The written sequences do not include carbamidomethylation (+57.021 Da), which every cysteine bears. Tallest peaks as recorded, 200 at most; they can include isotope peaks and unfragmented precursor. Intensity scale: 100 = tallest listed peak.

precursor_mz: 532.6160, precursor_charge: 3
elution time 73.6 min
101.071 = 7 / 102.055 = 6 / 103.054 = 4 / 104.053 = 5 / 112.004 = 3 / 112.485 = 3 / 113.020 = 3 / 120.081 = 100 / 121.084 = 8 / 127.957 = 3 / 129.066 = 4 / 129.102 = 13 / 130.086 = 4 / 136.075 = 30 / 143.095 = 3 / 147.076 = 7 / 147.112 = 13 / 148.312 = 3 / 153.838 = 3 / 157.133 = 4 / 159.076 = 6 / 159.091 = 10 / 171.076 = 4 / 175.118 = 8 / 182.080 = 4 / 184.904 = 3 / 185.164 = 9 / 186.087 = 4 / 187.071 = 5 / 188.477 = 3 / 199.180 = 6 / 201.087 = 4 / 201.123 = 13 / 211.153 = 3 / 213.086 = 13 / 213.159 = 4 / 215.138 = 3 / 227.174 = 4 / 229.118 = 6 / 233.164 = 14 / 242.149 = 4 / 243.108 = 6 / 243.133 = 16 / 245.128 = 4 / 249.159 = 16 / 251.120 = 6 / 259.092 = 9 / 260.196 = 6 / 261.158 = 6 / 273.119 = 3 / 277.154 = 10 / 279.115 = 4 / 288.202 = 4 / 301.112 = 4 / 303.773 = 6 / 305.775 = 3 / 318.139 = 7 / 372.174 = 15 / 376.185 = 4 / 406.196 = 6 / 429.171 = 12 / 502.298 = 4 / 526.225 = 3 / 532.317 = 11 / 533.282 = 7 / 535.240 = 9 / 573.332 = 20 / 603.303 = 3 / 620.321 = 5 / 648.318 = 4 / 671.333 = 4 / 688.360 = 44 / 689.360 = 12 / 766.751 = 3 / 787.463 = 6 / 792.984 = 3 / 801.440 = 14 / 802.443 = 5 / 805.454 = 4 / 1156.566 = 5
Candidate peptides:
* YLEELFLDANQIK: very high
Modifications: none | Chemical formula: C74H114N16O23 | Monoisotopic mass: 1594.8243 Da | Error: +1.2 ppm | Matched intensity: 69% | Bond coverage: 10 of 12 | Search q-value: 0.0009 | From protein: Protein scribble homolog (LOC116293185, A0A6P8HJ82) | Neutral mass: 1594.826 Da
Annotation: 147.112: y1; 260.196: y2; 502.298: y4; 573.332: y5; 688.360: y6; 801.440: y7; 277.154: b2; 406.196: b3; 535.240: b4; 648.318: b5; 129.102: y1-H2O; 130.086: y1-NH3; 671.333: y6-NH3; 249.159: a2; 159.076: int(DA-CO); 186.087: int(AN); 187.071: int(DA); 201.123: int(LD-CO); 215.138: int(LE-CO); 229.118: int(LD); 233.164: int(LF-CO); 242.149: int(QI); 243.108: int(NQ); 243.133: int(LE); 259.092: int(EE); 261.158: int(LF); 301.112: int(DAN); 372.174: int(LEE); 376.185: int(FLD); 429.171: int(DANQ); 101.071: Imm-Q; 102.055: Imm-E; 120.081: Imm-F; 136.075: Imm-Y; 121.084: Imm-F M+1; 689.360: y6 M+1; 802.443: y7 M+1

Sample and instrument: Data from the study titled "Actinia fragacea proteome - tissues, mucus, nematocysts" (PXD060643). The sample analysed here came from Actinia fragacea. Conditions of this sample: material: nematocysts; extract: SDT buffer protein extract, trypsin digest. Proteins were subjected to digestion with trypsin. Spectrometer: Q Exactive HF.